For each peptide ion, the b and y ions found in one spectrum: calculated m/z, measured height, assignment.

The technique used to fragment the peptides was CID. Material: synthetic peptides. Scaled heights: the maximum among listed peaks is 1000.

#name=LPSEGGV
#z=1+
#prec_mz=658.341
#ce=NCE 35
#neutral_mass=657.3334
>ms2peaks
211.144 (50) b2+
232.129 (50) y3+
298.176 (110) b3+
361.172 (60) y4+
427.219 (460) b4+
448.204 (150) y5+
484.240 (260) b5+
541.262 (250) b6+
545.257 (1000) y6+

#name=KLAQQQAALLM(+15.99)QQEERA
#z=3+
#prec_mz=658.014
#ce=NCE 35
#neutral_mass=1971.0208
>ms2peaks
246.156 (214) y2+
375.199 (214) y3+
380.683 (71) y6++
420.240 (71) b8++
441.282 (107) b4+
454.201 (179) y7++
476.782 (321) b9++
504.241 (429) y4+
510.743 (393) y8++
533.324 (536) b10++
567.285 (179) y9++
569.341 (107) b5+
606.842 (857) b11++
632.300 (321) y5+
638.322 (36) y11++
670.871 (286) b12++
697.399 (71) b6+
702.351 (36) y12++
734.901 (893) b13++
760.358 (464) y6+
766.380 (36) y13++
768.436 (71) b7+
799.422 (321) b14++
839.473 (286) b8+
863.943 (1000) b15++
865.928 (36) y15++
907.394 (678) y7+
922.470 (36) y16++
952.557 (429) b9+
1020.478 (250) y8+
1065.641 (179) b10+
1133.562 (71) y9+
1212.677 (71) b11+

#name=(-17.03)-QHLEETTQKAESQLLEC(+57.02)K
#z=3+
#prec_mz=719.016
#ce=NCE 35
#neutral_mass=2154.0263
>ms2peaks
218.597 (10) y3++
246.116 (20) b4++
249.098 (410) b2+
275.139 (40) y4++
307.143 (230) y2+
310.637 (20) b5++
331.681 (30) y5++
361.161 (30) b6++
362.182 (400) b3+
395.710 (40) y6++
411.685 (70) b7++
436.186 (180) y3+
439.226 (50) y7++
475.714 (60) b8++
491.225 (370) b4+
503.747 (60) y8++
539.266 (110) y9++
549.270 (370) y4+
575.280 (250) b10++
603.313 (230) y10++
620.267 (480) b5+
639.802 (260) b11++
662.354 (430) y5+
667.343 (100) y11++
683.318 (250) b12++
721.315 (30) b6+
747.347 (180) b13++
768.390 (600) y13++
790.413 (140) y6+
803.889 (490) b14++
822.363 (90) b7+
832.912 (930) y14++
860.431 (340) b15++
877.445 (510) y7+
897.433 (1000) y15++
924.952 (160) b16++
950.421 (270) b8+
953.975 (560) y16++
1004.968 (150) b17++
1006.487 (290) y8+
1022.504 (30) y17++
1077.525 (310) y9+
1078.516 (160) b9+
1149.553 (70) b10+
1205.620 (50) y10+
1278.596 (70) b11+
1365.628 (20) b12+

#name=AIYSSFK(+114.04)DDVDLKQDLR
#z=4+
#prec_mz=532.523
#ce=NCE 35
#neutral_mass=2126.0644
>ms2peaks
185.128 (20) b2+
288.203 (50) y2+
386.737 (30) y6++
486.923 (20) y11+++
493.785 (10) y8++
564.957 (20) y13+++
593.967 (50) y14+++
608.812 (20) y10++
613.964 (20) b15+++
648.322 (1000) y15+++
678.309 (10) b11++
686.016 (10) y16+++

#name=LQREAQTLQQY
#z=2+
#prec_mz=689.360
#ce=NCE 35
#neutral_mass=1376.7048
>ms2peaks
242.150 (30) b2+
310.140 (220) y2+
398.251 (60) b3+
438.198 (190) y3+
470.764 (80) b8++
527.294 (90) b4+
534.793 (250) b9++
551.282 (110) y4+
598.331 (160) b5+
598.823 (1000) b10++
632.818 (10) y10++
652.330 (220) y5+
726.389 (430) b6+
780.389 (90) y6+
827.437 (240) b7+
851.426 (40) y7+
940.521 (800) b8+
980.468 (40) y8+
1068.580 (620) b9+
1136.569 (80) y9+

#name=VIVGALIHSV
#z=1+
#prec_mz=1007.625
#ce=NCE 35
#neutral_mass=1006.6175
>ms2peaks
342.177 (100) y3+
369.250 (10) b4+
440.287 (90) b5+
455.261 (70) y4+
553.371 (340) b6+
568.345 (50) y5+
639.382 (20) y6+
666.455 (250) b7+
696.404 (100) y7+
795.472 (110) y8+
803.514 (710) b8+
890.546 (1000) b9+
908.556 (50) y9+

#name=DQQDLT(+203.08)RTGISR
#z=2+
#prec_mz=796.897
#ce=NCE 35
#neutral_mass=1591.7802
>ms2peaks
533.304 (10) y5+
553.812 (320) y8++
611.325 (30) y9++
675.355 (20) y10++
739.384 (1000) y11++
1418.676 (30) b11+

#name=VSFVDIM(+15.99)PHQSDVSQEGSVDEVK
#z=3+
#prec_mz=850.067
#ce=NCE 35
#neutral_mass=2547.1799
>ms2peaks
246.181 (10) y2+
334.176 (50) b3+
375.224 (30) y3+
431.711 (20) y8++
433.245 (60) b4+
490.251 (50) y4+
495.741 (20) y9++
521.755 (10) b9++
539.257 (30) y10++
548.271 (50) b5+
588.791 (30) y11++
589.319 (50) y5+
629.300 (40) b11++
661.356 (50) b6+
676.351 (60) y6+
686.814 (60) b12++
689.820 (20) y13++
733.373 (270) y7+
736.348 (100) b13++
753.850 (30) y14++
779.864 (80) b14++
808.391 (190) b7+
822.379 (110) y15++
862.415 (150) y8+
870.905 (530) y16++
908.415 (140) b16++
936.925 (30) b17++
944.423 (380) y17++
980.441 (20) b18++
990.474 (90) y9+
1000.965 (320) y18++
1029.975 (20) b19++
1058.479 (1000) y19++
1077.506 (90) y10+
1087.489 (40) b20++
1108.013 (650) y20++
1152.010 (70) b21++
1170.561 (10) b10+
1176.574 (60) y11+
1181.547 (480) y21++
1201.544 (20) b22++
1225.063 (130) y22++
1372.620 (20) b12+
1471.689 (10) b13+

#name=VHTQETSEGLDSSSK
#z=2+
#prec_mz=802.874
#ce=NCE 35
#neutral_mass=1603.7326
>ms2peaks
237.135 (259) b2+
321.177 (37) y3+
338.182 (111) b3+
408.209 (259) y4+
523.236 (148) y5+
595.283 (148) b5+
636.320 (37) y6+
693.341 (333) y7+
696.331 (111) b6+
753.339 (444) y14++
783.363 (74) b7+
822.384 (111) y8+
909.416 (222) y9+
912.406 (185) b8+
1010.464 (370) y10+
1082.511 (111) b10+
1139.506 (222) y11+
1197.538 (185) b11+
1267.565 (296) y12+
1284.570 (37) b12+
1368.613 (1000) y13+

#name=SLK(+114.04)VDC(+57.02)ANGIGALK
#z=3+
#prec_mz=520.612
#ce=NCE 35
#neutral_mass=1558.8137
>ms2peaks
201.123 (160) b2+
260.197 (50) y2+
329.182 (20) b5++
331.234 (10) y3+
336.706 (40) y7++
372.224 (50) y8++
388.255 (150) y4+
409.197 (40) b6++
443.261 (220) b3+
444.716 (150) b7++
452.239 (110) y9++
501.340 (380) y5+
509.753 (130) y10++
530.248 (30) b9++
542.330 (110) b4+
558.361 (190) y6+
559.287 (310) y11++
586.790 (110) b10++
615.301 (30) b11++
650.819 (70) b12++
657.357 (80) b5+
672.404 (380) y7+
680.356 (1000) y12++
707.361 (30) b13++
736.898 (20) y13++
743.441 (450) y8+
817.387 (30) b6+
888.424 (30) b7+
903.472 (10) y9+

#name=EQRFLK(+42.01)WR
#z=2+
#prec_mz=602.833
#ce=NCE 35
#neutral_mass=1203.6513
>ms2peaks
175.119 (10) y1+
361.198 (50) y2+
396.232 (10) y5++
414.210 (40) b3+
474.282 (20) y6++
531.304 (70) y3+
538.312 (1000) y7++
561.278 (10) b4+
644.388 (50) y4+
674.362 (20) b5+
791.456 (100) y5+
844.468 (60) b6+
1030.547 (50) b7+

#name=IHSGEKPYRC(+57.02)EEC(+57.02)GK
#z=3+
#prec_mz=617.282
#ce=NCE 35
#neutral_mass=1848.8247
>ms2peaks
251.150 (130) b2+
338.182 (20) b3+
364.165 (20) y3+
493.208 (10) y4+
524.246 (10) b5+
599.753 (60) y9++
663.800 (80) y10++
679.320 (20) b11++
743.841 (30) b12++
756.832 (180) y12++
782.281 (50) y6+
800.348 (1000) y13++
852.367 (30) b14++
868.878 (20) y14++

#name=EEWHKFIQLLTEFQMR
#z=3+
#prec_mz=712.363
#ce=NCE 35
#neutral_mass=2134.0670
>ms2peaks
259.092 (20) b2+
306.159 (50) y2+
406.192 (40) y6++
434.218 (90) y3+
462.734 (60) y7++
485.743 (20) b7++
519.276 (30) y8++
549.772 (60) b8++
581.286 (400) y4+
582.231 (170) b4+
583.305 (150) y9++
606.314 (200) b9++
639.847 (240) y10++
662.856 (520) b10++
710.326 (10) b5+
777.429 (170) y12++
811.377 (1000) y6+
845.958 (110) y13++
851.435 (30) b13++
857.394 (20) b6+
915.465 (100) b14++
924.461 (320) y7+
938.998 (120) y14++
970.478 (70) b7+
980.985 (50) b15++
1037.545 (130) y8+
1098.537 (30) b8+
1165.603 (30) y9+
1211.621 (20) b9+
1324.705 (10) b10+

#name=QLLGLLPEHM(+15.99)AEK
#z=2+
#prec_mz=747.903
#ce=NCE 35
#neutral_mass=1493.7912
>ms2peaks
242.150 (21) b2+
276.155 (10) y2+
347.193 (21) y3+
355.234 (82) b3+
412.255 (41) b4+
429.195 (21) y7++
485.737 (31) y8++
494.228 (31) y4+
501.293 (10) b9++
525.340 (93) b5+
542.279 (31) y9++
570.790 (52) y10++
610.329 (62) b11++
627.332 (217) y11++
631.287 (93) y5+
638.424 (155) b6+
674.850 (52) b12++
683.874 (62) y12++
735.476 (31) b7+
760.329 (21) y6+
857.382 (1000) y7+
864.519 (31) b8+
970.466 (247) y8+
1001.578 (21) b9+
1083.550 (72) y9+
1140.572 (165) y10+
1219.650 (21) b11+
1253.656 (62) y11+
1348.693 (41) b12+